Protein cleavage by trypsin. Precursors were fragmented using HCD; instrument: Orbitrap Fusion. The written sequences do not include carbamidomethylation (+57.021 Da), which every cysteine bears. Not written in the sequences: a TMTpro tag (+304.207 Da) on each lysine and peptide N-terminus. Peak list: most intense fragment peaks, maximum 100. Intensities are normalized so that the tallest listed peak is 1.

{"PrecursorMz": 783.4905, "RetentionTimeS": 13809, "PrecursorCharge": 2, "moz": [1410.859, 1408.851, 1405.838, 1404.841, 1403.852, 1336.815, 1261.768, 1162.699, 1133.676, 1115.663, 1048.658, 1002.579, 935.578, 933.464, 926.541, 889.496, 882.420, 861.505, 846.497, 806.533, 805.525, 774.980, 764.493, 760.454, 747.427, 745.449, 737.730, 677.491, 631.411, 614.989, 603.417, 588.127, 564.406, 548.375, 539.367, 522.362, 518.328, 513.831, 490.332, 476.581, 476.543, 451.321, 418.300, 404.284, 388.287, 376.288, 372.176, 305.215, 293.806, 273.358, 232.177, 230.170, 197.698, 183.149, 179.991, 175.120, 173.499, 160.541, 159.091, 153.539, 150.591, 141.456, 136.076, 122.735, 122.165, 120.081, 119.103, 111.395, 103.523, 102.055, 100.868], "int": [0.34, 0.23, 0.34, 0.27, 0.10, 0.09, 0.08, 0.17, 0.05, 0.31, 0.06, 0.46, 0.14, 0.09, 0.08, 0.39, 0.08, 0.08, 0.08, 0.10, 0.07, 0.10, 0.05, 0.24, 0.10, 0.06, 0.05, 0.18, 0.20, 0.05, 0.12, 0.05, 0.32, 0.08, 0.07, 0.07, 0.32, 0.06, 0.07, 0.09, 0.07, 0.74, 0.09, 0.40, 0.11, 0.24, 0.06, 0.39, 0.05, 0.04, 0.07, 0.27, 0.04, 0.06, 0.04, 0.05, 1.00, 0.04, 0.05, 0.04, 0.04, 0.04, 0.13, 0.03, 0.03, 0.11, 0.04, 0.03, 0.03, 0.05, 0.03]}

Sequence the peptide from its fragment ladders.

Precursor (2+) at m/z 783.4905: neutral mass 1564.966 Da.

y series (read from the C-terminus; start 19.018, water plus a proton):
y1 451.321: +432.303 = K(+304.21)
y2 564.406: +113.085 = L/I
y3 677.491: +113.085 = L/I
y4 806.533: +129.042 = E
y5 935.578: +129.045 = E
y6 1048.658: +113.080 = L/I
y7 1162.699: +114.041 = N
Beyond the last y ion, up to the whole peptide (MH+): 403.27 = V with the terminal +304.21

Reading from the N-terminal end, the b series starts at a proton (1.007):
b1 404.284: +403.277 = V with the terminal +304.21
b2 518.328: +114.044 = N
b3 631.411: +113.083 = L/I
b4 760.454: +129.043 = E
b5 889.496: +129.042 = E
b6 1002.579: +113.083 = L/I
b7 1115.663: +113.084 = L/I
The last b ion falls 432.30 short of MH+ minus water, which corresponds to K(+304.21)

VNIEELLK is the matched peptide, and its calculated mass is 1564.969 Da. The mass differences alone cannot distinguish L from I.

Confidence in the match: 99%
What each peak is:
ion	m/z
imm. E	102.06
whole tag	305.22
int. IEE	372.18
a1	376.29
b1	404.28
y1	451.32
a2	490.33
b2	518.33
y2	564.41
a3	603.42
b3	631.41
y3	677.49
b4	760.45
prec-NH3++	774.98
y4	806.53
a5	861.51
b5	889.50
y5	935.58
b6	1002.58
y6	1048.66
b7	1115.66
y7	1162.70